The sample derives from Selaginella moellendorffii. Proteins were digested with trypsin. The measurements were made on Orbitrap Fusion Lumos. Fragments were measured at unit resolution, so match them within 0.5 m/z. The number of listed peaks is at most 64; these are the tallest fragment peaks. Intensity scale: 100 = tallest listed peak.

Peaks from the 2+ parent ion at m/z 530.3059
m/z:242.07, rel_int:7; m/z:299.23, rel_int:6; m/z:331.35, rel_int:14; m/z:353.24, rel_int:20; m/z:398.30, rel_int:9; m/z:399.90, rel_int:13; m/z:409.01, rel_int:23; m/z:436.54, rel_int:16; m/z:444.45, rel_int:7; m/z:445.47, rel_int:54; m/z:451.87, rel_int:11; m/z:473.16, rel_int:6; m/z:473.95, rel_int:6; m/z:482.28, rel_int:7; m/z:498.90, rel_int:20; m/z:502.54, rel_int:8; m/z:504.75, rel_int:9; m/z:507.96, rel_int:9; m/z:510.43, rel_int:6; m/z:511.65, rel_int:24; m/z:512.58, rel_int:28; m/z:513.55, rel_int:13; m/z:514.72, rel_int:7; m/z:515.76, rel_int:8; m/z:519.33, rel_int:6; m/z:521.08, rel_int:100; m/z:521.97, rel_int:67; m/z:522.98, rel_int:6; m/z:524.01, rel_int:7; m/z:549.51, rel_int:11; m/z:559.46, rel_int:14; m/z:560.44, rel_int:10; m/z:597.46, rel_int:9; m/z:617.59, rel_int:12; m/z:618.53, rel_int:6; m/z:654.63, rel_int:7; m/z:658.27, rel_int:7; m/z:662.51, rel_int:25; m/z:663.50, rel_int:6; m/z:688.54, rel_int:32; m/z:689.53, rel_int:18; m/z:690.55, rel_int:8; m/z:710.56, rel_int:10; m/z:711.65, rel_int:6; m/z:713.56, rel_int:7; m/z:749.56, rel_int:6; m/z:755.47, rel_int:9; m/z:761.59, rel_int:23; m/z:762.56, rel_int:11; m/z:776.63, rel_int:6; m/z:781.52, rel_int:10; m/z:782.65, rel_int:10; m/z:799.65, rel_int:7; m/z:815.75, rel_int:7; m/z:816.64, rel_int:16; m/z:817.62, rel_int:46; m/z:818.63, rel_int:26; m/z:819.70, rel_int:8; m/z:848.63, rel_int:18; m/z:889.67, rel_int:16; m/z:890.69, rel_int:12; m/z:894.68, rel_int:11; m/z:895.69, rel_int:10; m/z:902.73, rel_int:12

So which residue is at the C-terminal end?
Lysine (K)

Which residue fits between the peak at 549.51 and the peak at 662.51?
The difference is 113.00, which corresponds to leucine or isoleucine (L/I), residue mass 113.08.

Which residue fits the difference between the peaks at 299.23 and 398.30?
A difference of 99.07 is observed; it matches valine (V), residue mass 99.07.

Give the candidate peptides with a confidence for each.
AVQVIDSLSK [fairly confident]

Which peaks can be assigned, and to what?
y5 (549.51) | y6 (662.51) | y7 (761.59) | y8 (889.67) | y8++ (445.47) | b3 (299.23) | b4 (398.30) | b5 (511.65) | b7 (713.56) | precursor-H2O++ (521.08) | y6 isotope (663.50) | y7 isotope (762.56)

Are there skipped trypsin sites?
Missed sites: 0.